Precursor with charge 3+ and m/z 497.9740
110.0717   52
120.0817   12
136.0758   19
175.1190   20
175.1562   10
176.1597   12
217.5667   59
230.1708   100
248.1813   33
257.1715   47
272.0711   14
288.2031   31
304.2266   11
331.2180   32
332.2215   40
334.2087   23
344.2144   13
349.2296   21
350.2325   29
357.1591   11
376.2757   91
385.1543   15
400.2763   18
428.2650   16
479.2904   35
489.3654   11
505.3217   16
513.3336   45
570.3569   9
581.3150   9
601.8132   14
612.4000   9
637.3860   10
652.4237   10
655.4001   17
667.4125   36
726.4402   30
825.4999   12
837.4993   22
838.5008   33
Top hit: [+229.1629]-AVPGTAVPGHK[+229.1629]
Assignment confidence: 0.99
Lower-ranked matches: -
Elemental formula: C62[13C]8H116N16[15N]2O17
Calculated mass: 1490.8975 Da
Matched intensity: 47%
Backbone bonds with an ion: 7 of 10
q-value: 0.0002
Source protein: Nucleolar protein 8 (Nol8, A0A1W2Q629)
Order not fixed by the main ion series: A1-V2, P3-T5
Fragment annotation: {"110.0717": "Imm-H", "230.1708": "cleaved tag", "257.1715": "y_2²⁺", "334.2087": "y_4²⁺", "376.2757": "y_1", "400.2763": "b_2", "513.3336": "y_2", "570.3569": "y_3", "637.3860": "b_5-H2O", "655.4001": "b_5", "667.4125": "y_4", "726.4402": "b_6", "825.4999": "b_7"}

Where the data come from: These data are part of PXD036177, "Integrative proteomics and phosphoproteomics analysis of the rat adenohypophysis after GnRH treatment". Source species: Rattus norvegicus. Recorded for this sample: material: adenohypophysis; multiplexed conditions: negative control and GnRH (gonadorelin) treated. Peptides were generated by digestion with trypsin. Instrument: Q Exactive HF (fragmentation by HCD).